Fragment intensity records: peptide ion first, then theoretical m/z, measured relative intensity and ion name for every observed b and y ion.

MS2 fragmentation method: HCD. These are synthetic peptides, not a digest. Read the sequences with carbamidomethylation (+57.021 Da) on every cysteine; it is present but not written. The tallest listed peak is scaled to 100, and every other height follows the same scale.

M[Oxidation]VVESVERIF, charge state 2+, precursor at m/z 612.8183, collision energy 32
m/z = 166.09 | rel_int = 5 | id = y1
m/z = 247.11 | rel_int = 41 | id = b2
m/z = 279.17 | rel_int = 2 | id = y2
m/z = 346.18 | rel_int = 36 | id = b3
m/z = 435.27 | rel_int = 9 | id = y3
m/z = 473.74 | rel_int = 7 | id = b8 2+
m/z = 475.22 | rel_int = 4 | id = b4
m/z = 564.31 | rel_int = 11 | id = y4
m/z = 663.38 | rel_int = 12 | id = y5
m/z = 750.41 | rel_int = 48 | id = y6
m/z = 879.46 | rel_int = 84 | id = y7
m/z = 946.47 | rel_int = 2 | id = b8
m/z = 978.53 | rel_int = 100 | id = y8
m/z = 1077.59 | rel_int = 8 | id = y9

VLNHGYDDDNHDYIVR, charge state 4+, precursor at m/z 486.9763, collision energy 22
m/z = 213.16 | rel_int = 9 | id = b2
m/z = 232.63 | rel_int = 1 | id = b4 2+
m/z = 400.19 | rel_int = 2 | id = b7 2+
m/z = 401.71 | rel_int = 1 | id = y6 2+
m/z = 427.51 | rel_int = 2 | id = b11 3+
m/z = 457.70 | rel_int = 1 | id = b8 2+
m/z = 458.74 | rel_int = 10 | id = y7 2+
m/z = 465.86 | rel_int = 3 | id = b12 3+
m/z = 515.22 | rel_int = 3 | id = b9 2+
m/z = 516.25 | rel_int = 3 | id = y8 2+
m/z = 540.23 | rel_int = 7 | id = y13 3+
m/z = 550.33 | rel_int = 3 | id = y4
m/z = 572.24 | rel_int = 3 | id = b10 2+
m/z = 573.76 | rel_int = 6 | id = y9 2+
m/z = 578.25 | rel_int = 88 | id = y14 3+
m/z = 615.94 | rel_int = 100 | id = y15 3+
m/z = 631.28 | rel_int = 7 | id = y10 2+
m/z = 665.36 | rel_int = 2 | id = y5
m/z = 712.81 | rel_int = 2 | id = y11 2+
m/z = 741.32 | rel_int = 5 | id = y12 2+
m/z = 809.85 | rel_int = 1 | id = y13 2+

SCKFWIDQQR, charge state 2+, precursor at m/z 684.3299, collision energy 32
m/z = 175.12 | rel_int = 13 | id = y1
m/z = 248.07 | rel_int = 42 | id = b2
m/z = 303.18 | rel_int = 4 | id = y2
m/z = 376.16 | rel_int = 13 | id = b3
m/z = 431.24 | rel_int = 36 | id = y3
m/z = 523.23 | rel_int = 34 | id = b4
m/z = 546.26 | rel_int = 30 | id = y4
m/z = 560.80 | rel_int = 23 | id = y8 2+
m/z = 640.81 | rel_int = 6 | id = y9 2+
m/z = 659.35 | rel_int = 43 | id = y5
m/z = 709.31 | rel_int = 6 | id = b5
m/z = 822.40 | rel_int = 4 | id = b6
m/z = 845.43 | rel_int = 100 | id = y6
m/z = 937.42 | rel_int = 3 | id = b7
m/z = 992.49 | rel_int = 97 | id = y7
m/z = 1120.59 | rel_int = 25 | id = y8

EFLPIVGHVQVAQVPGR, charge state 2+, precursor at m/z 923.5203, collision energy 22
m/z = 175.12 | rel_int = 3 | id = y1
m/z = 277.12 | rel_int = 11 | id = b2
m/z = 329.19 | rel_int = 35 | id = y3
m/z = 390.20 | rel_int = 4 | id = b3
m/z = 428.26 | rel_int = 8 | id = y4
m/z = 487.26 | rel_int = 2 | id = b4
m/z = 556.32 | rel_int = 4 | id = y5
m/z = 574.32 | rel_int = 3 | id = y11 2+
m/z = 600.34 | rel_int = 4 | id = b5
m/z = 623.85 | rel_int = 6 | id = y12 2+
m/z = 627.36 | rel_int = 10 | id = y6
m/z = 699.41 | rel_int = 12 | id = b6
m/z = 726.43 | rel_int = 4 | id = y7
m/z = 728.92 | rel_int = 100 | id = y14 2+
m/z = 756.43 | rel_int = 3 | id = b7
m/z = 785.46 | rel_int = 15 | id = y15 2+
m/z = 854.48 | rel_int = 12 | id = y8
m/z = 859.00 | rel_int = 4 | id = y16 2+
m/z = 953.55 | rel_int = 9 | id = y9
m/z = 992.56 | rel_int = 7 | id = b9
m/z = 1090.61 | rel_int = 8 | id = y10
m/z = 1120.61 | rel_int = 2 | id = b10
m/z = 1147.63 | rel_int = 28 | id = y11
m/z = 1219.68 | rel_int = 5 | id = b11
m/z = 1246.70 | rel_int = 8 | id = y12
m/z = 1290.72 | rel_int = 2 | id = b12
m/z = 1359.79 | rel_int = 2 | id = y13
m/z = 1418.78 | rel_int = 3 | id = b13
m/z = 1456.84 | rel_int = 11 | id = y14
m/z = 1517.85 | rel_int = 12 | id = b14

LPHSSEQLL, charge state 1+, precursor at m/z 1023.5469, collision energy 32
m/z = 348.20 | rel_int = 37 | id = b3
m/z = 435.24 | rel_int = 15 | id = b4
m/z = 522.27 | rel_int = 8 | id = b5
m/z = 651.31 | rel_int = 14 | id = b6
m/z = 779.37 | rel_int = 68 | id = b7
m/z = 813.41 | rel_int = 100 | id = y7
m/z = 892.45 | rel_int = 50 | id = b8
m/z = 910.46 | rel_int = 43 | id = y8

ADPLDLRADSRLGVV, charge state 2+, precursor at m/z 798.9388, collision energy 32
m/z = 543.32 | rel_int = 26 | id = y10 2+
m/z = 600.84 | rel_int = 1 | id = y11 2+
m/z = 630.39 | rel_int = 13 | id = y6
m/z = 705.91 | rel_int = 100 | id = y13 2+
m/z = 781.42 | rel_int = 7 | id = b7
m/z = 816.46 | rel_int = 1 | id = y8
m/z = 967.48 | rel_int = 5 | id = b9

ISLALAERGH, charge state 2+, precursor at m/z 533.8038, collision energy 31
m/z = 156.08 | rel_int = 100 | id = y1
m/z = 201.12 | rel_int = 25 | id = b2
m/z = 314.21 | rel_int = 12 | id = b3
m/z = 341.69 | rel_int = 7 | id = y6 2+
m/z = 369.20 | rel_int = 5 | id = y3
m/z = 377.20 | rel_int = 12 | id = y7 2+
m/z = 385.24 | rel_int = 23 | id = b4
m/z = 433.75 | rel_int = 33 | id = y8 2+
m/z = 477.26 | rel_int = 38 | id = y9 2+
m/z = 498.24 | rel_int = 14 | id = y4
m/z = 569.28 | rel_int = 63 | id = y5
m/z = 682.36 | rel_int = 64 | id = y6
m/z = 753.40 | rel_int = 64 | id = y7
m/z = 866.48 | rel_int = 23 | id = y8
m/z = 911.53 | rel_int = 6 | id = b9
m/z = 953.52 | rel_int = 22 | id = y9

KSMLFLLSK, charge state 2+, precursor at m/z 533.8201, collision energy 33
m/z = 147.11 | rel_int = 30 | id = y1
m/z = 216.13 | rel_int = 25 | id = b2
m/z = 234.14 | rel_int = 72 | id = y2
m/z = 347.17 | rel_int = 7 | id = b3
m/z = 347.23 | rel_int = 37 | id = y3
m/z = 460.26 | rel_int = 5 | id = b4
m/z = 460.31 | rel_int = 25 | id = y4
m/z = 607.38 | rel_int = 30 | id = y5
m/z = 833.50 | rel_int = 13 | id = b7
m/z = 851.51 | rel_int = 41 | id = y7
m/z = 920.53 | rel_int = 13 | id = b8
m/z = 938.54 | rel_int = 100 | id = y8

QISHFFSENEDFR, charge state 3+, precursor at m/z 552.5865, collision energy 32
m/z = 175.12 | rel_int = 27 | id = y1
m/z = 242.15 | rel_int = 7 | id = b2
m/z = 307.16 | rel_int = 2 | id = b5 2+
m/z = 322.19 | rel_int = 100 | id = y2
m/z = 340.65 | rel_int = 1 | id = y5 2+
m/z = 437.21 | rel_int = 39 | id = y3
m/z = 466.24 | rel_int = 10 | id = b4
m/z = 566.26 | rel_int = 34 | id = y4
m/z = 613.31 | rel_int = 8 | id = b5
m/z = 664.29 | rel_int = 8 | id = y10 2+
m/z = 680.30 | rel_int = 64 | id = y5
m/z = 707.80 | rel_int = 6 | id = y11 2+
m/z = 760.38 | rel_int = 3 | id = b6
m/z = 764.35 | rel_int = 1 | id = y12 2+
m/z = 809.34 | rel_int = 19 | id = y6
m/z = 847.41 | rel_int = 2 | id = b7
m/z = 896.37 | rel_int = 50 | id = y7
m/z = 976.45 | rel_int = 3 | id = b8
m/z = 1043.44 | rel_int = 20 | id = y8
m/z = 1190.51 | rel_int = 11 | id = y9

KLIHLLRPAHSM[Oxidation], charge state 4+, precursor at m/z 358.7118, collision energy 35
m/z = 166.05 | rel_int = 100 | id = y1
m/z = 242.19 | rel_int = 10 | id = b2
m/z = 246.67 | rel_int = 10 | id = b4 2+
m/z = 253.09 | rel_int = 92 | id = y2
m/z = 355.27 | rel_int = 21 | id = b3
m/z = 357.67 | rel_int = 8 | id = y6 2+
m/z = 359.86 | rel_int = 51 | id = y9 3+
m/z = 390.14 | rel_int = 10 | id = y3
m/z = 393.92 | rel_int = 5 | id = b10 3+
m/z = 397.55 | rel_int = 18 | id = y10 3+
m/z = 414.21 | rel_int = 33 | id = y7 2+
m/z = 435.25 | rel_int = 15 | id = y11 3+
m/z = 437.80 | rel_int = 5 | id = b7 2+
m/z = 470.76 | rel_int = 59 | id = y8 2+
m/z = 486.33 | rel_int = 3 | id = b8 2+
m/z = 492.33 | rel_int = 18 | id = b4
m/z = 521.85 | rel_int = 26 | id = b9 2+
m/z = 539.28 | rel_int = 82 | id = y9 2+
m/z = 558.23 | rel_int = 18 | id = y5
m/z = 595.83 | rel_int = 10 | id = y10 2+
m/z = 714.34 | rel_int = 5 | id = y6
m/z = 827.42 | rel_int = 13 | id = y7
m/z = 940.50 | rel_int = 8 | id = y8

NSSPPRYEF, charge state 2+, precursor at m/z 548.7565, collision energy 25
m/z = 166.09 | rel_int = 7 | id = y1
m/z = 202.08 | rel_int = 48 | id = b2
m/z = 289.11 | rel_int = 8 | id = b3
m/z = 404.70 | rel_int = 50 | id = y6 2+
m/z = 448.22 | rel_int = 11 | id = y7 2+
m/z = 466.22 | rel_int = 1 | id = b8 2+
m/z = 614.29 | rel_int = 2 | id = y4
m/z = 711.35 | rel_int = 19 | id = y5
m/z = 808.40 | rel_int = 100 | id = y6
m/z = 895.43 | rel_int = 40 | id = y7
m/z = 931.43 | rel_int = 5 | id = b8
m/z = 982.46 | rel_int = 3 | id = y8